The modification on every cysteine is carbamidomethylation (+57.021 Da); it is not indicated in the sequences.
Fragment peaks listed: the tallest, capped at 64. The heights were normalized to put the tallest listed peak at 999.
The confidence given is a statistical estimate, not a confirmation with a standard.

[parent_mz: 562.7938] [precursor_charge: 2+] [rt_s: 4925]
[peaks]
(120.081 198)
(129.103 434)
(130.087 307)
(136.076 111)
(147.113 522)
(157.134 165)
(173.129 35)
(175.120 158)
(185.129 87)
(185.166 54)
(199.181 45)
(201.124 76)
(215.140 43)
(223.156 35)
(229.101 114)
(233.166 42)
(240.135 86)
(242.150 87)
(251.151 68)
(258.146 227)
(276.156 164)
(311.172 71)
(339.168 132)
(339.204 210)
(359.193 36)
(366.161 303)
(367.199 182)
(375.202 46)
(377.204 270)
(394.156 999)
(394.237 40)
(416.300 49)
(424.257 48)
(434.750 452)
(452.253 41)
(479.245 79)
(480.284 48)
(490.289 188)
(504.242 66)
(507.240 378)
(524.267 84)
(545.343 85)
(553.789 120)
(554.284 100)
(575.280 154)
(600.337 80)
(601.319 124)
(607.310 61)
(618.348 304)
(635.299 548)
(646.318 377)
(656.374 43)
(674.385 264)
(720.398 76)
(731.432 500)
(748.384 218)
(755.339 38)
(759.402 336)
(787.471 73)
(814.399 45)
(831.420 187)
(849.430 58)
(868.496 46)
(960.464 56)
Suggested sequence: KMVM[Oxidation]ETIEK (prob. 0.60); alternatively KM[Oxidation]VMETIEK (prob. 0.25); alternatively other (prob. 0.15)
Same sequence; the site is what is uncertain.
Observed mass: 1123.573 Da
What each peak is (first sequence):
mz,ion
147.113,y1 +K
276.156,y2 +E
490.289,y4 +TI
849.430,b7
129.103,y1-H2O
130.087,y1-NH3
258.146,y2-H2O
601.319,y5-H2O
831.420,b7-H2O
960.464,b8-H2O
553.789,precursor-H2O++

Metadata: This one is from Homo sapiens. Experimental condition: strain: A375 melanoma cell line; material: cells; extract: streptavidin enrichment of biotinylated proteins. Proteolysis was carried out with trypsin. Spectra were acquired by HCD fragmentation; the instrument was Q Exactive.